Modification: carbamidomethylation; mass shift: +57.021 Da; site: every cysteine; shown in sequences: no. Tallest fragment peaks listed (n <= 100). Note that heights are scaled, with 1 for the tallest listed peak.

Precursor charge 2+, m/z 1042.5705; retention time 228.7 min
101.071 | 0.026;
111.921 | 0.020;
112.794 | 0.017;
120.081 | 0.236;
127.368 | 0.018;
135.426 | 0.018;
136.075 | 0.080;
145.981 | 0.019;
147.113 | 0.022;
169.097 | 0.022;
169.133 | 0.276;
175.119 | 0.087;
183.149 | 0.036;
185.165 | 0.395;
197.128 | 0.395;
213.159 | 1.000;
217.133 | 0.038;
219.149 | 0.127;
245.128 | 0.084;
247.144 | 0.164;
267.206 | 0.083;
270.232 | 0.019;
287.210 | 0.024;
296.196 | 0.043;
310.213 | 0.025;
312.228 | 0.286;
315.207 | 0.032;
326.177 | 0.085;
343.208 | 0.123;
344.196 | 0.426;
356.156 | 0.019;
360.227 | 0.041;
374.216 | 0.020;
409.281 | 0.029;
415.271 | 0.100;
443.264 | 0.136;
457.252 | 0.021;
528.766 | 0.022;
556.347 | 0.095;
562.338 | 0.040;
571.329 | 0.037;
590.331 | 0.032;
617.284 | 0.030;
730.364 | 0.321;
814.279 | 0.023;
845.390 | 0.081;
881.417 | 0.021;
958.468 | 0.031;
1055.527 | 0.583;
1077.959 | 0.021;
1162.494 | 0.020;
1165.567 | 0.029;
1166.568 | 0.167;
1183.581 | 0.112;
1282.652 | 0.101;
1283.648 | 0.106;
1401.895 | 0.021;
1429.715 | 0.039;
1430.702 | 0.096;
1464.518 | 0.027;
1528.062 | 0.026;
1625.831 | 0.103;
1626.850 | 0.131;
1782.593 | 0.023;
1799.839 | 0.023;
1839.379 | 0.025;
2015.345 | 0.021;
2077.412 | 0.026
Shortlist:
- VLVFPVFVQPLDLCNPAR, probability 99%
Mods: only the fixed ones; Chemical formula: C98H154N24O24S; Monoisotopic mass: 2083.1289 Da; Mass error: -1.2 ppm; Matched intensity: 82%; Source protein: Regulator of G-protein signaling 3 (RGS3, P49796); Protein positions: 550-567; Taxon: Homo sapiens
Assignments: b2 = 213.159 | y9 = 1055.527 | internal VFP = 344.196 | internal PV = 197.128 | a2 = 185.165 | y6 = 730.364 | b3 = 312.228 | internal PV-28 = 169.133 | imm(F) = 120.081 | y10-17 = 1166.568 | internal VF = 247.144 | internal VFPV = 443.264 | internal VF-28 = 219.149 | y3 = 343.208 | y10 = 1183.581 | y11 iso1 = 1283.648 | y14 = 1625.831 | y11 = 1282.652 | b5 = 556.347 | y1 = 175.119 | y3-17 = 326.177 | internal FP = 245.128 | y7 = 845.390 | internal LVF = 360.227 | y12 = 1429.715 | internal FP-28 = 217.133 | y8 = 958.468 | y5 = 617.284 | y10-18 = 1165.567 | imm(Q) = 101.071 | internal PA = 169.097 | y4 = 457.252

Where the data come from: Sample from Homo sapiens. Recorded for this sample: strain: HUVEC (primary human umbilical vein endothelial cells); material: endothelial cells; treatment: interleukin 1-beta; extract: nuclear protein fraction; method: label-free DDA, Q Exactive. The proteins were cleaved with trypsin. MS/MS fragmentation: HCD.